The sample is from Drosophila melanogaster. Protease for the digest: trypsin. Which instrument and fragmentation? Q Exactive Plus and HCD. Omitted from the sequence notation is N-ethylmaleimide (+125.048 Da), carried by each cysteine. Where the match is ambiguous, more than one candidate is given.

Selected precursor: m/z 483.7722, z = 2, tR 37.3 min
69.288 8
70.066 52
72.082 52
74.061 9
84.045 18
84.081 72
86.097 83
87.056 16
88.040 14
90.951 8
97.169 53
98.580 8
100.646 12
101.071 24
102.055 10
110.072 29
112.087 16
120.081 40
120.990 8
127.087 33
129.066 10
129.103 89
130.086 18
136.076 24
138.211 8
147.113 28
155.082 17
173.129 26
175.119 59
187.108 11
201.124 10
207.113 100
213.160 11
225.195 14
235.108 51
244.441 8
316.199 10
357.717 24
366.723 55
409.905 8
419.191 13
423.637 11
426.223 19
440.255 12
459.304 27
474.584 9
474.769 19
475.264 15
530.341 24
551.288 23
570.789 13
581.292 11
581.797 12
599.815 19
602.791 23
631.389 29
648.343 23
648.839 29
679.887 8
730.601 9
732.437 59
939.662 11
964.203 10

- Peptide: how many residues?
  It has 9 residues.

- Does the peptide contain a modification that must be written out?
  No reportable modification.

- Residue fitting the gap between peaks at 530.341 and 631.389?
  It works out to 101.048, which fits threonine (T) (residue mass 101.048).

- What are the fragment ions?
  72.082: imm. V
74.061: imm. T
84.081: imm. K-NH3
112.087: imm. R-NH3
120.081: imm. F
175.119: y1
207.113: a2
235.108: b2
316.199: y6²⁺
357.717: y7-H2O²⁺
366.723: y7²⁺
419.191: b4-H2O
440.255: y8²⁺
459.304: y4
474.769: p-H2O²⁺
475.264: p-NH3²⁺
530.341: y5
631.389: y6
732.437: y7

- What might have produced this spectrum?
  {"SFTTAGVKR": 0.99}

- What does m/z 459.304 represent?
  The identity of the m/z 459.304 peak is y4: the last 4 residues (GVKR), charge 1+.

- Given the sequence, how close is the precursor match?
  The calculated value is m/z 483.7720, and the resulting error is +0.4 ppm.

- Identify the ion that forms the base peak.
  m/z 207.113 is a2: the first 2 residues (SF), charge 1+, minus CO.